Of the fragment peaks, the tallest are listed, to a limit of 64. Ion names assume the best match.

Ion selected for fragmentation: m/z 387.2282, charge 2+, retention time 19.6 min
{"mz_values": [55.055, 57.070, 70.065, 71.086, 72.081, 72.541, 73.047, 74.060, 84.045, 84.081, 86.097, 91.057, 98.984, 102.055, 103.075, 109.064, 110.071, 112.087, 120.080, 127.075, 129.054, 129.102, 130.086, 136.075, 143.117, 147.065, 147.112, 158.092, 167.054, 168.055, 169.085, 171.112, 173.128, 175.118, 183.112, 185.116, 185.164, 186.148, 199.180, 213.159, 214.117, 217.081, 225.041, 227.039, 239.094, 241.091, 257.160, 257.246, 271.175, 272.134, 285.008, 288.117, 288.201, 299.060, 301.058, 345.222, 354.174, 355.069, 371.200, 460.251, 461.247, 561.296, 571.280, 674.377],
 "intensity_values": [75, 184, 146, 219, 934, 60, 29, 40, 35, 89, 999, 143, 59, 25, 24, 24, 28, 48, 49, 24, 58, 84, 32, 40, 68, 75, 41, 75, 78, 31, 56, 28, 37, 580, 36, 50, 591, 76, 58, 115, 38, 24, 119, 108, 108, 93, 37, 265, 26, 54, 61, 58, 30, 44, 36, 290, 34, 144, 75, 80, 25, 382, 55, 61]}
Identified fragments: 175.118 (y1 +R), 345.222 (y3 +AV), 460.251 (y4 +D), 561.296 (y5 +T), 674.377 (y6 +L), 213.159 (b2 +VL), 158.092 (y1-NH3), 257.160 (y2-NH3), 185.164 (a2), 143.117 (internal AV-CO), 171.112 (internal AV), 217.081 (internal TD), 288.117 (internal TDA), 72.081 (immonium V), 74.060 (immonium T), 86.097 (immonium L/I), 112.087 (immonium R-NH3)
Leading candidate: VLTDAVR
Match confidence: 60%
Alternatives: VITDAVR (35%)
The sequence fits with Ile and with Leu.
Measured neutral mass: 772.442 Da

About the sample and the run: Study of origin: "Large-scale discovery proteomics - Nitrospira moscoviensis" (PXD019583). The sample derives from Nitrospira moscoviensis. Experimental condition: run type: fraction series; strain: M-1; genome: NZ_CP011801.1; material: cells; medium: NOB mineral salts medium with nitrite; setting: membrane bioreactor, steady state; extract: soluble protein fraction, high pH reversed-phase fractionated; fraction: high pH fraction 2. The digest was prepared with trypsin. Measured on Q Exactive.